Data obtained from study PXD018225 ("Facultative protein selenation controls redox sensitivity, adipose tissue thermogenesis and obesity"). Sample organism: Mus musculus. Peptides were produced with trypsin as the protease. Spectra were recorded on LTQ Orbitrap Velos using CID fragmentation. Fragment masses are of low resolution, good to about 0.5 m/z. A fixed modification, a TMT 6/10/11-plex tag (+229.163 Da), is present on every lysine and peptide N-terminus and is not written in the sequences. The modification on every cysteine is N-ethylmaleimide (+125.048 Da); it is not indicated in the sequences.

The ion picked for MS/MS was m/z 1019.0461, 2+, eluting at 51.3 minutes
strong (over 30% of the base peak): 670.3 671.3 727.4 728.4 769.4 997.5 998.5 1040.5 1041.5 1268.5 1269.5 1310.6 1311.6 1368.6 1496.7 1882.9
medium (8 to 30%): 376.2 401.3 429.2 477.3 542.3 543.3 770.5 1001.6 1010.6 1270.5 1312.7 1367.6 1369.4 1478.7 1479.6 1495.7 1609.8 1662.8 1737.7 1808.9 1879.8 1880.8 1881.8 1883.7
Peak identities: y1 (376.2) | a3 (401.3) | b3 (429.2) | y2 (477.3) | b4 (542.3) | b5 (670.3) | b5 M+1 (671.3) | y4 (727.4) | b6 (769.4) | b6 M+1 (770.5) | b7 (997.5) | b7 M+1 (998.5) | y7 (1040.5) | y8 (1268.5) | b10 (1310.6) | y9 (1367.6) | y10-NH3 (1478.7) | y10 (1495.7) | y12-NH3 (1662.8)
Putative peptide: AGALQVCPTDSYTK - very strong
PTMs: only the fixed ones | Precursor error: +6.0 ppm | Matched intensity: 51% | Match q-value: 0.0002 | Species: Mus musculus | Order taken from the database: A1-A3, P8-D10, S11-Y12